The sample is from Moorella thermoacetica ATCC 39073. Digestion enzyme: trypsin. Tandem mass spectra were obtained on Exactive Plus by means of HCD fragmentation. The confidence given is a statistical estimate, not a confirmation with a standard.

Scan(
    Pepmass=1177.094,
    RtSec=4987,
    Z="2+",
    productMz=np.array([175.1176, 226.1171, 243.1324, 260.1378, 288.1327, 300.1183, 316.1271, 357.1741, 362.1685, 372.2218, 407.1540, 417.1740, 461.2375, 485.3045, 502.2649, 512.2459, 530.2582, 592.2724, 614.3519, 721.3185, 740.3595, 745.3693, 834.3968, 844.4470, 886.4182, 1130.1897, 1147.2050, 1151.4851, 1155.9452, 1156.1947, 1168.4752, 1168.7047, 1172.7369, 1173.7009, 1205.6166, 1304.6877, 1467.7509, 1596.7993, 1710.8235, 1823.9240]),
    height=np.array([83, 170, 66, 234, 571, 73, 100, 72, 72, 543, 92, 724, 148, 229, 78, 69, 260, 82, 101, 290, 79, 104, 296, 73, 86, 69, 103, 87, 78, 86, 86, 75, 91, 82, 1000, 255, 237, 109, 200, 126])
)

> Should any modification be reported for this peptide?
Negative.

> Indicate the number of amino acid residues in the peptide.
19 residues.

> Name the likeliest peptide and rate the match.
TWEILNEYVPTYVMELPQK, probability 99%

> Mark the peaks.
1205.6166: y(10)
417.1740: b(3)
288.1327: b(2)
372.2218: y(3)
721.3185: int PTYVME
530.2582: b(4)
1304.6877: y(11)
1467.7509: y(12)
260.1378: a(2)
485.3045: y(4)
1710.8235: y(14)
226.1171: int PQ
461.2375: int YVPT
1823.9240: y(15)
1596.7993: y(13)
614.3519: y(5)
316.1271: int WE
407.1540: int NEY
886.4182: b(7)
592.2724: int PTYVM
740.3595: b(6)-NH3
502.2649: a(4)
844.4470: y(7)
362.1685: int PTY
357.1741: int LNE
512.2459: b(4)-H2O
243.1324: int EI

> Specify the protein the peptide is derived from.
2-hydroxyglutaryl-CoA dehydratase, D-component (Moth_1418, Q2RIK8), residues 162 to 180; the same sequence is also encoded elsewhere (other genes: 1).

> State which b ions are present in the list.
b2, b3, b4 and b7.